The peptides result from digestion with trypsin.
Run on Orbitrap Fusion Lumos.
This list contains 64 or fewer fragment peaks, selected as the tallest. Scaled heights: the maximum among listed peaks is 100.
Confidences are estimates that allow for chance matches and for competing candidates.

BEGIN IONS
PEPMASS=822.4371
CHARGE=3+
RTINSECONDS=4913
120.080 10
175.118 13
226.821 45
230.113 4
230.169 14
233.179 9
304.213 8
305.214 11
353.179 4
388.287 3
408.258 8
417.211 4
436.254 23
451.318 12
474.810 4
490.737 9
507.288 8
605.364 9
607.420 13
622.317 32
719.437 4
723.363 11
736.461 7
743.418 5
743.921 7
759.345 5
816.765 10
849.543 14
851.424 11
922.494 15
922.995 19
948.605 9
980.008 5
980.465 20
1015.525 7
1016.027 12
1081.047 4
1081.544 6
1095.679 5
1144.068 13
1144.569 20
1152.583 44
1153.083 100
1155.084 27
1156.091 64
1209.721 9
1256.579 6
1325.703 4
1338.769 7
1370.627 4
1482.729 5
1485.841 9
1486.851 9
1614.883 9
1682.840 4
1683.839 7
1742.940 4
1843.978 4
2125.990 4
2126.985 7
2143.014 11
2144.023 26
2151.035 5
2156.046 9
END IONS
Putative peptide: [TMTpro]-MADTQEFENFVLEK[TMTpro]R [firm]
PTMs: a TMTpro tag on the N-terminus and a TMTpro tag on K14
Calculated monoisotopic mass: 2464.2917 Da
Error: -0.9 ppm
Matched intensity: 44%
Backbone bonds with an ion: 14 of 14
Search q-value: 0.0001
Order not fixed by the main ion series: none
Ion assignments: 622.317 = b3, 436.254 = b1, 980.465 = b6, 922.995 = y12++ isotope, 922.494 = y12++, 849.543 = y4, 175.118 = y1, 607.420 = y2, 1016.027 = y14++ isotope, 851.424 = b5, 305.214 = tag ion, 723.363 = b4, 120.080 = imm(F), 816.765 = p-NH3+++, 1209.721 = y7, 948.605 = y5, 605.364 = y7++, 1486.851 = y9 isotope, 1614.883 = y10, 1485.841 = y9, 304.213 = y2++, 507.288 = b2, 408.258 = a1, 1015.525 = y14++, 743.921 = y9++ isotope, 736.461 = y3, 1338.769 = y8, 1256.579 = b8, 743.418 = y9++, 1095.679 = y6, 980.008 = y13++, 1742.940 = y11, 1370.627 = b9, 474.810 = y5++, 719.437 = y3-NH3, 1843.978 = y12